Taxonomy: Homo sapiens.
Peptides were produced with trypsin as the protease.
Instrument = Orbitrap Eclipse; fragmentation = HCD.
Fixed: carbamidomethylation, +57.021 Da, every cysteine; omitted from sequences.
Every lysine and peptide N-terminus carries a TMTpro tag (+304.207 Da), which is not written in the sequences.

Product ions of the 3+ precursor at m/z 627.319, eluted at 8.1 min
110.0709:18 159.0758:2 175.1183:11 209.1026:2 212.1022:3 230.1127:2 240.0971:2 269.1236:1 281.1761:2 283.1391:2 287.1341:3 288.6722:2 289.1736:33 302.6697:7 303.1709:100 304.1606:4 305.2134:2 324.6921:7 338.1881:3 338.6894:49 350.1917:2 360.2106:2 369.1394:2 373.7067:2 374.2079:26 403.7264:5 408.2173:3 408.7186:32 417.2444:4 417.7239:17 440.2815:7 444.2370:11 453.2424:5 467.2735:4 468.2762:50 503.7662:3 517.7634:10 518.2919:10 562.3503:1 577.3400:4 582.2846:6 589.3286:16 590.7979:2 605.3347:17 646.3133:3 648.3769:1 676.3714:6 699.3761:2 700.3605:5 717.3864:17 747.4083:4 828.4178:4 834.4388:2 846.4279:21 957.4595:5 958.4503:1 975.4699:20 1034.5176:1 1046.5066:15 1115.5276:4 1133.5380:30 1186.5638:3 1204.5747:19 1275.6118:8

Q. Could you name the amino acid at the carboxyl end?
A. That is arginine (R).

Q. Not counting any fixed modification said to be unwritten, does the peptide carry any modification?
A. No reportable modification.

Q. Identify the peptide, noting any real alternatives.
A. YHAASAEEQATIER [99%]

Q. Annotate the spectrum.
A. 110.0709 immonium H; 159.0758 int AS; 175.1183 y1; 209.1026 int HA; 212.1022 int AAS-18; 230.1127 int AAS; 287.1341 y2-17; 303.1709 b2^2+; 304.1606 y2; 305.2134 tag ion; 338.6894 b3^2+; 350.1917 y6-18^2+; 374.2079 b4^2+; 408.7186 b5-18^2+; 417.2444 y3; 417.7239 b5^2+; 440.2815 a1; 444.2370 b6-18^2+; 453.2424 b6^2+; 468.2762 b1; 517.7634 b7^2+; 518.2919 y4; 577.3400 a2; 582.2846 b8^2+; 589.3286 y5; 605.3347 b2; 646.3133 b9^2+; 648.3769 a3; 676.3714 b3; 699.3761 y6-18; 700.3605 y6-17; 717.3864 y6; 747.4083 b4; 828.4178 y7-18; 834.4388 b5; 846.4279 y7; 957.4595 y8-18; 958.4503 y8-17; 975.4699 y8; 1034.5176 b7; 1046.5066 y9; 1115.5276 y10-18; 1133.5380 y10; 1186.5638 y11-18; 1204.5747 y11; 1275.6118 y12

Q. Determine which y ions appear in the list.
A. y1, y2, y3, y4, y5, y6, y7, y8, y9, y10, y11 and y12.

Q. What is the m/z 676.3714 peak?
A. Ion b3 is the peak at m/z 676.3714: the first 3 residues (YHA), charge 1+.